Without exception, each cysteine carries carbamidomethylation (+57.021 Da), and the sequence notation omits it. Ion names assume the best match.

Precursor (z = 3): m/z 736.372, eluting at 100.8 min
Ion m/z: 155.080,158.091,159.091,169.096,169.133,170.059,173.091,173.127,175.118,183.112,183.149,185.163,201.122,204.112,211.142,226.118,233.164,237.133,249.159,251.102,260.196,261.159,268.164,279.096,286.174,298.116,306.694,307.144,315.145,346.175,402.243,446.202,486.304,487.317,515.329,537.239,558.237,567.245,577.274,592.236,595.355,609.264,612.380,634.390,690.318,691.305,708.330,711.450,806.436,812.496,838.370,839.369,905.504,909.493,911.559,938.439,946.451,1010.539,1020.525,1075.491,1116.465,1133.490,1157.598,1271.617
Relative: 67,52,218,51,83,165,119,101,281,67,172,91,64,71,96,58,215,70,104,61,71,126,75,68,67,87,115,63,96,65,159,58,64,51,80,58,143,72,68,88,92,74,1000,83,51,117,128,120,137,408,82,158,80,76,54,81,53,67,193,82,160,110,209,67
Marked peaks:
y6	612.380
y8	812.496
y1	175.118
internal PL-CO	183.149
b9-NH3	1116.465
y4	402.243
b9-H2O 2+	558.237
b6	708.330
y7	711.450
b6-NH3	691.305
y6 2+	306.694
b9	1133.490
internal VT-CO	173.127
internal PL	211.142
y6-NH3	595.355
b5-NH3	592.236
b7-NH3	838.370
y5	515.329
internal PLG	268.164
b5	609.264
b9 2+	567.245
internal HV	237.133
internal YD	279.096
internal VT-H2O	183.112
internal VT	201.122
internal YD-CO	251.102
y9	911.559
y1-NH3	158.091
b6-H2O	690.318
Putative peptide: QDLDHVFYDYVTVPLGGLR
Match confidence: 99%
PTMs: none | Chemical formula: C102H151N25O30 | Monoisotopic mass: 2206.1059 Da | Bonds covered: 10 of 18 | From protein: Putative Esterase, beta-lactamase family (NITMOv2_0634, A0A0K2G814) | Taxon: Nitrospira moscoviensis | Observed mass: 2206.094 Da | Order taken from the database: Q1-H5, F7-D9, G16-L18

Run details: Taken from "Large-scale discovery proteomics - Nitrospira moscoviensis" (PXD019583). Material from Nitrospira moscoviensis was analysed. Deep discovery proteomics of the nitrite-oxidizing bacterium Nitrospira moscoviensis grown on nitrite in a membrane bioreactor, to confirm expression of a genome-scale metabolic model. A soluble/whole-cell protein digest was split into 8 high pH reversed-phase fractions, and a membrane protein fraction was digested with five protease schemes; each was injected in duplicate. Conditions of this sample: run type: fraction series; strain: M-1; genome: NZ_CP011801.1; material: cells; medium: NOB mineral salts medium with nitrite; setting: membrane bioreactor, steady state; extract: soluble protein fraction, high pH reversed-phase fractionated; fraction: high pH fraction 8. The digestion used trypsin. Tandem mass spectra were obtained on Q Exactive.